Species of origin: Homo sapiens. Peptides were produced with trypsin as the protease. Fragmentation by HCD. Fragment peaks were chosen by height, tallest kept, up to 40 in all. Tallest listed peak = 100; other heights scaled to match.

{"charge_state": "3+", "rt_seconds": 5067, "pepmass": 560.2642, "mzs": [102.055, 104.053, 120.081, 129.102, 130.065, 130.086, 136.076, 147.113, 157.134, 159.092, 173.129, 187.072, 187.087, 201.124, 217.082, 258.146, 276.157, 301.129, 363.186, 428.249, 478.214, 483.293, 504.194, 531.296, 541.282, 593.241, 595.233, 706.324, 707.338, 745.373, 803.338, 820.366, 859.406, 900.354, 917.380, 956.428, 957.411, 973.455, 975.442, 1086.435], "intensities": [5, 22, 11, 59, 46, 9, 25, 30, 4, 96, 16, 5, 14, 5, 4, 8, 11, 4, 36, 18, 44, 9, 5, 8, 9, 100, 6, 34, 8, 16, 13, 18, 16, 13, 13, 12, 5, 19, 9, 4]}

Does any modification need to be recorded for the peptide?
Yes, it has deamidation on N10.

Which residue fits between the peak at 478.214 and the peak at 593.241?
The residue matching the gap of 115.027 is asparagine (N) with deamidation, residue mass 115.027.

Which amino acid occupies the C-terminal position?
K (lysine).

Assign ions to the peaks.
immonium E 102.055, immonium M 104.053, y1-H2O+ 129.102, y1-NH3+ 130.086, y1+ 147.113, immonium W 159.092, internal-GE 187.072, internal-SE 217.082, y2-H2O+ 258.146, y2+ 276.157, internal-WN 301.129, y3+ 363.186, b4+ 428.249, y4+ 478.214, internal-GEMW 504.194, b5-H2O+ 541.282, y5+ 593.241, y6+ 706.324, b6+ 745.373, y7-NH3+ 803.338, y7+ 820.366, b7+ 859.406, y8-NH3+ 917.380, b8-NH3+ 956.428, b8+ 973.455

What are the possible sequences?
KLGEMWNNLN[Deamidated]DSEK, probability 99%

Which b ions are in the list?
b4, b6, b7 and b8.

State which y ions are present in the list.
y1, y2, y3, y4, y5, y6 and y7.

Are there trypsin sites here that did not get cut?
1, after K1.

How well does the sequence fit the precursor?
Against the calculated m/z of 560.2629, the error is +2.3 ppm.